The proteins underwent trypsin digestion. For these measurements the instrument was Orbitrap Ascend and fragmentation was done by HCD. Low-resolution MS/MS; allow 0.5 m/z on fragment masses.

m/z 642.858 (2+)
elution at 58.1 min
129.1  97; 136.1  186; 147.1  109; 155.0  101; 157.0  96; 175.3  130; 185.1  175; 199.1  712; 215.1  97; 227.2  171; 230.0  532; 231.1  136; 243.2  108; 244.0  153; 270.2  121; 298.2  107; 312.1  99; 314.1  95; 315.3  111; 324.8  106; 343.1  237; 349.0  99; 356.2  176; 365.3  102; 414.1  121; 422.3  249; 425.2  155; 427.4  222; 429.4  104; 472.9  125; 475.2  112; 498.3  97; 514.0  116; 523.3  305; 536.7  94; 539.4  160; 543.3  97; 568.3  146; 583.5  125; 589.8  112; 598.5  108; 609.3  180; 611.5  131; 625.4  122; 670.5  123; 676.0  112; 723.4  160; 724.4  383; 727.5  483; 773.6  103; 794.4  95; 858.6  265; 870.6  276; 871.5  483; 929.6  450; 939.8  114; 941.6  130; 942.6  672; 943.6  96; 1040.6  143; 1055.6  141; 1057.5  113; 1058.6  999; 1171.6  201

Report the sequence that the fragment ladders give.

With m/z 642.858 and charge 2+, the precursor has a neutral mass of 1283.701 Da.

Beginning at water plus a proton (19.018), read the y ions from the C-terminus:
y ion 365.3: +346.3 = a gap that may be C(+57.02) + W (this step gives no order)
y ion 422.3: +57.0 = G
y ion 523.3: +101.0 = T
y ion 670.5: +147.2 = F
y ion 727.5: +57.0 = G
y ion 858.6: +131.1 = M
y ion 929.6: +71.0 = A
y ion 1058.6: +129.0 = E
y ion 1171.6: +113.0 = L/I
From the last y ion to the intact peptide (MH+): 113.1 = L/I

Reading the b ions from the N-terminus, with a proton (1.007) as the start:
b2 227.2: +226.2 = a gap that may be E + P, or L/I + L/I (this step gives no order)
b3 356.2: +129.0 = E
b4 427.4: +71.2 = A

Combined: LLEAMGFTG[gap 346.3]. These steps give only the mass of each gap. Leu and Ile weigh the same, so both are written L.

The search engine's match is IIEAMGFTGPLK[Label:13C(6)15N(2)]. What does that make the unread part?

346.3 Da is PLK[Label:13C(6)15N(2)], whose residues add up to 346.246.
Peptide mass: 1283.704 Da (calculated).

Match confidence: 99%
Peaks accounted for: 199.1 -> a2, 227.2 -> b2, 356.2 -> b3, 365.3 -> y3, 422.3 -> y4, 427.4 -> b4, 523.3 -> y5, 670.5 -> y6, 727.5 -> y7, 858.6 -> y8, 929.6 -> y9, 1040.6 -> y10-H2O, 1058.6 -> y10, 1171.6 -> y11